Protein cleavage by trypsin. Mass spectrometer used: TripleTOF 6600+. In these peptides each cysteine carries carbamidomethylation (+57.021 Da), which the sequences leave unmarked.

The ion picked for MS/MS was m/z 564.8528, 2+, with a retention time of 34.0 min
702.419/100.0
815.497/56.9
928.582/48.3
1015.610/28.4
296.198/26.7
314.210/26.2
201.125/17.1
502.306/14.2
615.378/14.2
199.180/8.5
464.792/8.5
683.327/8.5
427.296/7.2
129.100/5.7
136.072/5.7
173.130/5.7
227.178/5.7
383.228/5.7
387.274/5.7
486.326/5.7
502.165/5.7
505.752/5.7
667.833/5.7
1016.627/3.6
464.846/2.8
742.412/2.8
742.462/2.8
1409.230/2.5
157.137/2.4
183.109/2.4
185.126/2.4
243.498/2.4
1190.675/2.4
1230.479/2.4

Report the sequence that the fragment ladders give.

In neutral form, the 2+ precursor at m/z 564.8528 has a mass of 1127.691 Da.

Starting from water plus a proton (19.018), the y series reads from the C-terminus:
y? 387.274: +368.256 = unidentified residues
y? 502.306: +115.032 = D
y? 615.378: +113.072 = L/I
y? 702.419: +87.041 = S
y? 815.497: +113.078 = L/I
y? 928.582: +113.085 = L/I
y? 1015.610: +87.028 = S
From the final y ion to the whole peptide (MH+): 113.09 = L/I

b fragments, read from the N-terminus, starting with one proton (1.007):
b2 201.125: +200.118 = a gap consistent with L/I + S, or T + V
b3 314.210: +113.085 = L/I
b4 427.296: +113.086 = L/I

The steps fix LSLLSLD<gap 368.256>, where a mass stands for residues that they leave open. Any L could be I.

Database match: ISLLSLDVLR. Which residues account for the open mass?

Gap 368.256 -> VLR (368.254)
Whole peptide: calculated 1127.691 Da, measured 1127.691.

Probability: 99%
What each peak is:
a2+ 173.130
b2-H2O+ 183.109
internal LL-CO 199.180
b2+ 201.125
internal LL 227.178
b3-H2O+ 296.198
b3+ 314.210
y3+ 387.274
b4+ 427.296
y8++ 464.792
y4+ 502.306
y5+ 615.378
y6+ 702.419
y7+ 815.497
y8+ 928.582
y9+ 1015.610